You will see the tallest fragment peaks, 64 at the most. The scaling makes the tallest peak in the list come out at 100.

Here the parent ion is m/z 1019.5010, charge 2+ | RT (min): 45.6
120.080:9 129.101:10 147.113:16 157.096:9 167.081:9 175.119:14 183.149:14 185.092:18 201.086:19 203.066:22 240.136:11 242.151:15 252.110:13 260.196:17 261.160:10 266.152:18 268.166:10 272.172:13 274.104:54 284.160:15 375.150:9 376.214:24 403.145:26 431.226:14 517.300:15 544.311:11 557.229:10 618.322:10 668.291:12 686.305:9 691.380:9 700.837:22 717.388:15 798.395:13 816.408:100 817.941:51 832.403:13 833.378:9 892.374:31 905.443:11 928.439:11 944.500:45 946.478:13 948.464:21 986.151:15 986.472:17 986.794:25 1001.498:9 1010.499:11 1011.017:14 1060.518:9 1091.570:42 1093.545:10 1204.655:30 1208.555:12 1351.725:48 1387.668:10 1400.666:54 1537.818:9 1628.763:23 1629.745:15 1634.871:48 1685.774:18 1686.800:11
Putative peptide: AAPLGPMPNEDIDVSNLER
Posterior probability: 0.99
Formula: C86H140N24O31S | Intensity explained: 17% | Bond coverage: 9 of 18 | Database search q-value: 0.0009 | Protein: Large ribosomal subunit protein mL38 (MRPL38, Q3ZBF3) | Order not shown by the fragments: P6-M7, P8-E10, D11-D13, S15-E18
Peak annotations: 175.119 -> y1, 240.136 -> b3, 618.322 -> y5, 700.837 -> y12++, 717.388 -> y6, 948.464 -> y17++, 1010.499 -> precursor-H2O++, 1060.518 -> y9, 1400.666 -> y12, 1628.763 -> y14, 1685.774 -> y15

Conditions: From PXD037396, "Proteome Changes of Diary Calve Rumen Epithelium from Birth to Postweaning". Material from Bos taurus was analysed. Conditions of this sample: strain: Holstein; material: rumen epithelium. Digestion protease: trypsin. Note that the data were acquired on Q Exactive HF with HCD fragmentation.